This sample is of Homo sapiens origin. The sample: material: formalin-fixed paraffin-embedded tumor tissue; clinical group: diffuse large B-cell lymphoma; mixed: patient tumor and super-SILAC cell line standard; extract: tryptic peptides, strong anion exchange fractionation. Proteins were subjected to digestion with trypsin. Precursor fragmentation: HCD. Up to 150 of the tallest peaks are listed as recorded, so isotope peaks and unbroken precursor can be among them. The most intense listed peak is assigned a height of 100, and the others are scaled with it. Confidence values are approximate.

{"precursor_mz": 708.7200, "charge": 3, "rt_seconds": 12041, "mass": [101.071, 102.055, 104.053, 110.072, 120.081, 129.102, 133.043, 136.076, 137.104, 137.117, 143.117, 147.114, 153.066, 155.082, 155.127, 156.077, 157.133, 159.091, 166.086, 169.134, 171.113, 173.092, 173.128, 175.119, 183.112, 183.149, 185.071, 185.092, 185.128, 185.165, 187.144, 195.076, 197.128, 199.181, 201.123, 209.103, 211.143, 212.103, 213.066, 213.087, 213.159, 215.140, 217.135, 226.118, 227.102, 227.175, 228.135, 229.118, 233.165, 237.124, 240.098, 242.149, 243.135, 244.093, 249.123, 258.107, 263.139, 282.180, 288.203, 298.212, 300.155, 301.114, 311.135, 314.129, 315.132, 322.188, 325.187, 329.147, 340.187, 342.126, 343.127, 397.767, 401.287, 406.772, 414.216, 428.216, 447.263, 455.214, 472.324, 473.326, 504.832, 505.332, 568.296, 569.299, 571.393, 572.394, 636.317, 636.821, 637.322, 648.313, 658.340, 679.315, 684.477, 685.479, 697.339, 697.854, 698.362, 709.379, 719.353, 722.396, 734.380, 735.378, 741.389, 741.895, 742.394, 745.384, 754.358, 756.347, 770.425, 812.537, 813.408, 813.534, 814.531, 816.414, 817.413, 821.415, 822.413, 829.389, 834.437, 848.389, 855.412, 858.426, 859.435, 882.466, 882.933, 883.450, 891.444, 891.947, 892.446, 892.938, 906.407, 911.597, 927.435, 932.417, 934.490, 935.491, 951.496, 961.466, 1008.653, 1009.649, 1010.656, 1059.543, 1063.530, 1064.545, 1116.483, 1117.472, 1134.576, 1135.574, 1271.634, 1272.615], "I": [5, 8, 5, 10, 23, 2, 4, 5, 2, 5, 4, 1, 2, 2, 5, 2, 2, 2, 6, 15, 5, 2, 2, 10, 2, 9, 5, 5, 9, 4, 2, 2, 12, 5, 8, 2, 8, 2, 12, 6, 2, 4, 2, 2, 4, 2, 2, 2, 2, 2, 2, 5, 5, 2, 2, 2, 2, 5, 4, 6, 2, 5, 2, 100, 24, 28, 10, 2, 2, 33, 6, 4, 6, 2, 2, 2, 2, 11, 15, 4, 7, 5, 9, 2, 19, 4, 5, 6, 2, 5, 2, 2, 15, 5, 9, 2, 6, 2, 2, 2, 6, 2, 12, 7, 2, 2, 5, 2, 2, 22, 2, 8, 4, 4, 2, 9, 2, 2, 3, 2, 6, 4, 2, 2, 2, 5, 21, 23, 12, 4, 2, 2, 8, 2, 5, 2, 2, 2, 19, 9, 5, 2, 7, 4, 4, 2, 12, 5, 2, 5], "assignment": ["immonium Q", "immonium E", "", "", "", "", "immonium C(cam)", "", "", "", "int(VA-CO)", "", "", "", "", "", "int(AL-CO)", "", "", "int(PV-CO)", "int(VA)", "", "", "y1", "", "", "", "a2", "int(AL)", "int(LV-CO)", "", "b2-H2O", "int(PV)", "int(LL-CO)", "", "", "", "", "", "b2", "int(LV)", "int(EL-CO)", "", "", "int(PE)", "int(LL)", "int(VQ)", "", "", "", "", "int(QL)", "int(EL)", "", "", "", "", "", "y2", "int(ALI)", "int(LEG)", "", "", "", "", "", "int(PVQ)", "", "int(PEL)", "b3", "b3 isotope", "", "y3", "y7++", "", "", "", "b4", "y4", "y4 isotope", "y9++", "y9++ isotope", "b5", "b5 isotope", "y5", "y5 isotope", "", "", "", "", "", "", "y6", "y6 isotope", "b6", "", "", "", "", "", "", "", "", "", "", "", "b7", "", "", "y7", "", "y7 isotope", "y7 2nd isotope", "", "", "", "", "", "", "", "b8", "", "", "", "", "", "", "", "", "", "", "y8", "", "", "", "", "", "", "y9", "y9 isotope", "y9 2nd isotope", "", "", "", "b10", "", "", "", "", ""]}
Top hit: DPELLEGTC(+57.02)TPVQLVALIR, probability 0.99
Mods: carbamidomethylation on C9; Elemental formula: C93H158N24O30S; Share of listed intensity explained: 41%; Protein match: Multiple inositol polyphosphate phosphatase 1 (MINPP1, Q9UNW1); Residues: 70-88; Species: Homo sapiens; Precursor neutral mass: 2123.138 Da